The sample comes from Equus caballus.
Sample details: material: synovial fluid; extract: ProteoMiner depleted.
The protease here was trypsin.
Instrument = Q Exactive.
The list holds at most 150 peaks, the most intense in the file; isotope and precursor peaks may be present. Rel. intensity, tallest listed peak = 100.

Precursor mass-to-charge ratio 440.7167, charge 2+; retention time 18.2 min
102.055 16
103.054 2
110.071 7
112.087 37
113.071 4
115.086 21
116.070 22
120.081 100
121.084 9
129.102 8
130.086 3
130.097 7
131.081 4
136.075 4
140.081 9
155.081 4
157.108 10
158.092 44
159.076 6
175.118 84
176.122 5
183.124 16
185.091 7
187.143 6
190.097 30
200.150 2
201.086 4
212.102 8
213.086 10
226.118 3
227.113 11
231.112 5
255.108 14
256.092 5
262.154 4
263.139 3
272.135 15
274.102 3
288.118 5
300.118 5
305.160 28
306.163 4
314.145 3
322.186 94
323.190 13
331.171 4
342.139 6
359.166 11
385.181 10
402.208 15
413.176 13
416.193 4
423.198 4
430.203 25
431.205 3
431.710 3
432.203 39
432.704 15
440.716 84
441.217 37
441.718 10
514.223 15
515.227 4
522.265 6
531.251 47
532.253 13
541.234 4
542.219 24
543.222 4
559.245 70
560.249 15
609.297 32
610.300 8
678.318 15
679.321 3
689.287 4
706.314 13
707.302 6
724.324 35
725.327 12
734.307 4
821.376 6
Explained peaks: 175.118 [y1 +R] | 322.186 [y2 +F] | 522.265 [y4 +AE] | 609.297 [y5 +S] | 724.324 [y6 +D] | 272.135 [b2 +RD] | 359.166 [b3 +S] | 430.203 [b4 +A] | 559.245 [b5 +E] | 706.314 [b6 +F] | 157.108 [y1-H2O] | 158.092 [y1-NH3] | 305.160 [y2-NH3] | 707.302 [y6-NH3] | 255.108 [b2-NH3] | 342.139 [b3-NH3] | 413.176 [b4-NH3] | 541.234 [b5-H2O] | 542.219 [b5-NH3] | 689.287 [b6-NH3] | 331.171 [a3] | 402.208 [a4] | 531.251 [a5] | 678.318 [a6] | 432.203 [precursor-NH3²⁺] | 440.716 [precursor²⁺] | 131.081 [int. SA-CO] | 159.076 [int. SA] | 201.086 [int. AE] | 256.092 [int. DSA-H2O] | 274.102 [int. DSA] | 288.118 [int. SAE] | 102.055 [imm. E] | 112.087 [imm. R-NH3] | 120.081 [imm. F] | 121.084 [imm. F M+1] | 176.122 [y1 M+1] | 306.163 [y2-NH3 M+1] | 323.190 [y2 M+1] | 431.205 [b4 M+1] | 432.704 [precursor-NH3²⁺ M+1] | 441.217 [precursor²⁺ M+1] | 441.718 [precursor²⁺ M+2] | 532.253 [a5 M+1] | 543.222 [b5-NH3 M+1] | 560.249 [b5 M+1] | 610.300 [y5 M+1] | 679.321 [a6 M+1] | 725.327 [y6 M+1]
Match: RDSAEFR (near certain)
Formula: C36H57N13O13
Calculated mass: 879.4199 Da
Mass error: -1.2 ppm
Matched intensity: 81%
Bond coverage: 6 of 6
Source protein: Complement factor H (CFH, F7E3H8)
Protein positions: 1164-1170
Measured neutral mass: 879.419 Da
Order not shown by the fragments: none